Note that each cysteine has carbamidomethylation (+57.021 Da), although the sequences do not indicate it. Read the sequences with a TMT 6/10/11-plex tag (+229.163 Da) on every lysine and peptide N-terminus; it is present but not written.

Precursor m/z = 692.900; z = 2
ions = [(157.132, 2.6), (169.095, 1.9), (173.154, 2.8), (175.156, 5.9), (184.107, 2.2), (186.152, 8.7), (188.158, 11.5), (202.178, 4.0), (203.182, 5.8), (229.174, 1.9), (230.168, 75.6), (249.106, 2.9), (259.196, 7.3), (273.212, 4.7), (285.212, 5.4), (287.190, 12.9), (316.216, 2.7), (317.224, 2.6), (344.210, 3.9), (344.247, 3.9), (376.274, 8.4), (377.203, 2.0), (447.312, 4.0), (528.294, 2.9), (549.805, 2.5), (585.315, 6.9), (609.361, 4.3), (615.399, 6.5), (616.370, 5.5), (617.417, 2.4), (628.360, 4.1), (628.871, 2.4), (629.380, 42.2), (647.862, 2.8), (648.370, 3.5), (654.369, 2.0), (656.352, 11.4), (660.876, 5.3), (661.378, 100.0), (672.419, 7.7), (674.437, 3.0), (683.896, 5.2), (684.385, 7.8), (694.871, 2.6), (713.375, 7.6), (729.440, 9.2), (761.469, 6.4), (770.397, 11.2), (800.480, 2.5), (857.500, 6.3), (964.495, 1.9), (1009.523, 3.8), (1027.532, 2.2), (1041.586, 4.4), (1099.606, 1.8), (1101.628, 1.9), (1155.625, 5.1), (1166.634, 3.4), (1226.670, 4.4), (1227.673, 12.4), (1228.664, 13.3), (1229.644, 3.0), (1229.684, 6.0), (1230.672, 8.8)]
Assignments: 376.27 [y(1)], 447.31 [y(2)], 615.40 [y(4)], 672.42 [y(5)], 729.44 [y(6)], 800.48 [y(7)], 857.50 [y(8)], 1041.59 [y(10)], 549.81 [y(11)^2], 287.19 [b(1)], 344.21 [b(2)], 528.29 [b(4)], 585.32 [b(5)], 656.35 [b(6)], 713.38 [b(7)], 770.40 [b(8)], 1009.52 [b(11)], 259.20 [a(1)], 316.22 [a(2)], 628.36 [a(6)], 683.90 [precursor-18^2], 684.39 [precursor-17^2], 230.17 [whole tag]
Hits:
1. GGPSGAGGPAAK	confident, 99%
Formula: C54[13C]8H103N15[15N]2O18 | Bonds covered: 9 of 11 | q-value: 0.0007 | Order not fixed by the main ion series: P3-S4, P9-A10

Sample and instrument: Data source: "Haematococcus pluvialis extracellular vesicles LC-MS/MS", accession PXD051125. Sample details: organism: Haematococcus pluvialis; material: extracellular vesicles from culture medium; treatment: high light (350 µmol/m2/s) and sodium acetate (45 mM) stress; extract: exosome protein extraction kit, tryptic peptides; method: TMT labelling, HPLC fractionation, LC-MS/MS. Enzymatic digestion was performed using trypsin.